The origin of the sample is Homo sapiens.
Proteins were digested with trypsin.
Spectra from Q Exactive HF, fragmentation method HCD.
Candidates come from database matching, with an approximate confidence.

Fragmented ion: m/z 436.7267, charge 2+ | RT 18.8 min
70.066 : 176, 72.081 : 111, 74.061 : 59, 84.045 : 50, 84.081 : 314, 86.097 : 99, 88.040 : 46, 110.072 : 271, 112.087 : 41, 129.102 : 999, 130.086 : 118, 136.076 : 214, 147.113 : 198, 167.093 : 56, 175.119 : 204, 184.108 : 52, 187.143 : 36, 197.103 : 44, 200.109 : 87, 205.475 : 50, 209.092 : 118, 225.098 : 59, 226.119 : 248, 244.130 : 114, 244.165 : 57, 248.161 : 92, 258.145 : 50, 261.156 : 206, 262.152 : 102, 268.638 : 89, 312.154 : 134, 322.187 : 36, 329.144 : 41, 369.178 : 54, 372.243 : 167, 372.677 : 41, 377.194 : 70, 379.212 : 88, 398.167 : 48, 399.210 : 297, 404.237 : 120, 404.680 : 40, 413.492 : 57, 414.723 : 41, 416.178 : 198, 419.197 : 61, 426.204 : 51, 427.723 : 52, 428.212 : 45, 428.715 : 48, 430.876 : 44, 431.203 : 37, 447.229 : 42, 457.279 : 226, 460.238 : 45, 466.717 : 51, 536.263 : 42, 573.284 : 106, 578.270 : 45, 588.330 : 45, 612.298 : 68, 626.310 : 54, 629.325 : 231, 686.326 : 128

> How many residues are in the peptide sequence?
The peptide has 7 residues.

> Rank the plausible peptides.
1. DKD(cam)PVNK | fairly high

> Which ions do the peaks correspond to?
70.07 -> P immonium, 72.08 -> V immonium, 84.08 -> K-NH3 immonium, 88.04 -> a1, 129.10 -> y1-H2O, 130.09 -> y1-NH3, 147.11 -> y1, 226.12 -> b2-H2O, 244.13 -> b2, 261.16 -> y2, 369.18 -> internal D(cam)PV, 379.21 -> y6++, 398.17 -> b3-H2O, 416.18 -> b3, 427.72 -> parent-H2O++, 428.21 -> parent-NH3++, 428.72 -> parent-NH3++ 13C, 457.28 -> y4, 612.30 -> b5, 629.33 -> y5

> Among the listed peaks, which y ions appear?
y1, y2, y4, y5 and y6.

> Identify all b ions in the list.
b2, b3 and b5.